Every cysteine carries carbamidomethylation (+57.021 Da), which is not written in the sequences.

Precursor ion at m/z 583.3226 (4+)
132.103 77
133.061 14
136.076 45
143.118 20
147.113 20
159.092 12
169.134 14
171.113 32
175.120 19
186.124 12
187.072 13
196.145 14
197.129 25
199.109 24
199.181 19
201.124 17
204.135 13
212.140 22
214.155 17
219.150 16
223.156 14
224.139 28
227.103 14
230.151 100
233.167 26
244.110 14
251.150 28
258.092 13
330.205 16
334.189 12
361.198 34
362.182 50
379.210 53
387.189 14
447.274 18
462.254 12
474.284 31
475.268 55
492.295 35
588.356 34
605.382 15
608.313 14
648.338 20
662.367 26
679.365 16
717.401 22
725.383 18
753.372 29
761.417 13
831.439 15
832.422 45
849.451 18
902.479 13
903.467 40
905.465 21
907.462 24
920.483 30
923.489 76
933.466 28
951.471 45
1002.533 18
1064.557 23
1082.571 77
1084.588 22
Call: QLHLLEDAVTKPELRPCPTL 0.90
Mods: only the fixed ones
Theoretical neutral mass: 2329.2464 Da
Intensity explained: 64%
Cleavages seen: 8 of 19
Protein's organism: Mus musculus
Order not fixed by the main ion series: Q1-H3, E6-D7, V9-K11, P12-C17, P18-T19
Annotation:
230.15	internal TK
132.10	y1
1082.57	y9
475.27	b4-NH3
379.21	b3
362.18	b3-NH3
832.42	b7-NH3
903.47	b8-NH3
492.30	b4
361.20	b3-H2O
588.36	b5-NH3
171.11	internal AV
474.28	b4-H2O
920.48	b8
753.37	internal PELRPC
224.14	b2-H2O
251.15	internal LH
199.11	internal PT
1064.56	y9-H2O
717.40	b6-NH3
212.14	internal TK-H2O
143.12	internal AV-CO
849.45	b7
1002.53	b9-NH3
725.38	y6-H2O
201.12	internal VT
214.16	a2
330.21	y3
605.38	b5
831.44	b7-H2O
227.10	internal PE
223.16	internal LH-CO
387.19	internal DAVT
258.09	internal PC
902.48	b8-H2O
187.07	internal DA

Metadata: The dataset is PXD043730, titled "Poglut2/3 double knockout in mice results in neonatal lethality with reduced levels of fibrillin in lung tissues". Species: Mus musculus. The protein sample was treated with trypsin for digestion. Instrument: Q Exactive, HCD.